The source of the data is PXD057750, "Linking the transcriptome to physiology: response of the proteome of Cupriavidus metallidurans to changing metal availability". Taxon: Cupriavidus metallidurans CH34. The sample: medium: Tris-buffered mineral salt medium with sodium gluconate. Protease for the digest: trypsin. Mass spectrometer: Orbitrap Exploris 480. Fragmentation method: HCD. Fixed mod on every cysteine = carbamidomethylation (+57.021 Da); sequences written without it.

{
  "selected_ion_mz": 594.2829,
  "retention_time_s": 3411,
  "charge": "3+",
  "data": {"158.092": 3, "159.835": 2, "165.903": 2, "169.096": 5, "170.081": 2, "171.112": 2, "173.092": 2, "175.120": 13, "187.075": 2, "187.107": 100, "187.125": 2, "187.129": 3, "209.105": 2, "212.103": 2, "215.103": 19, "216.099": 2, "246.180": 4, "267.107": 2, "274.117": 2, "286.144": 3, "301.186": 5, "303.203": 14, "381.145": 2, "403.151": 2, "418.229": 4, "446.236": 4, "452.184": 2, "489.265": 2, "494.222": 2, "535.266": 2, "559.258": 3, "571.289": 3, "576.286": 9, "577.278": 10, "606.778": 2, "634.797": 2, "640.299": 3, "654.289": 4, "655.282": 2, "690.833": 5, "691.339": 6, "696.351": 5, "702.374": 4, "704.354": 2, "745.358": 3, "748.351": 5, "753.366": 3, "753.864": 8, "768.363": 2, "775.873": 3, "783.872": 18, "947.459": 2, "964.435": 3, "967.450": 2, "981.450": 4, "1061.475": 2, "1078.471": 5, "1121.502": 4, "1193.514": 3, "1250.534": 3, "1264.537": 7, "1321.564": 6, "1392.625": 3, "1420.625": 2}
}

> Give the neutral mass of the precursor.
Mass (neutral) 1779.827 Da, computed as (m/z − 1.00728) × 3.

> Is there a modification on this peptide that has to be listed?
No.

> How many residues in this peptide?
Peptide length = 16 residues.

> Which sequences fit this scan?
DVADLDREYTNADGVK
P(correct): 0.99

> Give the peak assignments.
246.180 (y2); 303.203 (y3); 418.229 (y4); 489.265 (y5); 704.354 (y7); 690.833 (y12²⁺); 748.351 (y13²⁺); 783.872 (y14²⁺); 215.103 (b2); 187.107 (a2); 171.112 (internal VA); 216.099 (internal TN); 691.339 (y12²⁺ iso1)

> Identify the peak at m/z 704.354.
The signal at m/z 704.354 is annotated y7: the last 7 residues (TNADGVK), charge 1+.

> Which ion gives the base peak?
For m/z 187.107, the assignment is a2: the first 2 residues (DV), charge 1+, minus CO.

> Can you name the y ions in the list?
y2, y3, y4, y5, y7, y12, y13 and y14.